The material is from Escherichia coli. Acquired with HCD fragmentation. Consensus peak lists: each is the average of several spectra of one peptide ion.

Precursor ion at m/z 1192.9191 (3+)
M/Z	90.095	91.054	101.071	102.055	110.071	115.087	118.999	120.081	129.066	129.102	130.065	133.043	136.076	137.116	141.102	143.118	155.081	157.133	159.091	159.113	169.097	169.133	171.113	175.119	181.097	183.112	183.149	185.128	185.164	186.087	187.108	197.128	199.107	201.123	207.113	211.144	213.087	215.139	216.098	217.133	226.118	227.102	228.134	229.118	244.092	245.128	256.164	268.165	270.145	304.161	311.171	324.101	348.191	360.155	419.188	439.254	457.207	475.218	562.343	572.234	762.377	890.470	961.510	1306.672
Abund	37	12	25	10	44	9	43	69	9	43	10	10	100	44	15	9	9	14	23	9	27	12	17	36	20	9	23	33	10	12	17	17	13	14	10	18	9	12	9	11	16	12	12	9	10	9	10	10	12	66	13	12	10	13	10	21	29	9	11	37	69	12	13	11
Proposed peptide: ALYC(cam)TENNPPFDN(deam)GLLNAQLLQQAKPFVDER, about even; else ALYC(cam)TEN(deam)NPPFDNGLLNAQLLQQAKPFVDER, less likely; else ALYC(cam)TENN(deam)PPFDNGLLNAQLLQQAKPFVDER, less likely; else ALYC(cam)TENNPPFDNGLLN(deam)AQLLQQAKPFVDER, less likely
Protein match: Glutamate synthase [NADPH] large chain (gltB, P09831) | Position in protein: 1198-1228 | Protein's organism: Escherichia coli
Fragment ions for the first candidate: 101.071 = immonium Q, 102.055 = immonium E, 120.081 = immonium F, 133.043 = immonium C(cam), 136.076 = immonium Y, 157.133 = a2, 175.119 = y1, 185.128 = b2, 304.161 = y2, 348.191 = b3, 360.155 = int PFD, 419.188 = y3, 457.207 = int PPFD, 572.234 = int PPFDN(deam), 762.377 = y6, 890.470 = y7, 961.510 = y8